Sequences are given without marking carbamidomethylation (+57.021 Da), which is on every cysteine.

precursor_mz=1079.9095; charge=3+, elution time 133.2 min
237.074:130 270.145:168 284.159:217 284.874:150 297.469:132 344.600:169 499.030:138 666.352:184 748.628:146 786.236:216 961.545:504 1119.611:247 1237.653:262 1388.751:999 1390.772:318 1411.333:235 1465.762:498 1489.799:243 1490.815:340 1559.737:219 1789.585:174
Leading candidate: KPIHLSFDIDAIDPSVTPATGTPVVGGLTYR
Reliability: about even, 60%
Not ruled out: anything else (about even, 40%)
Measured neutral mass: 3236.707 Da
Peak labels: 270.145 -> internal-TPA, 284.159 -> internal-PSV, 666.352 -> y6, 961.545 -> y9, 1119.611 -> y11, 1237.653 -> b11, 1388.751 -> y14, 1465.762 -> b13, 1489.799 -> y15, 1490.815 -> y15 isotope

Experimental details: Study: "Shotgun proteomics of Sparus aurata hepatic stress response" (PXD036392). Sampled organism(s): Sparus aurata. Enzyme used for proteolysis: trypsin. Measured on Q Exactive.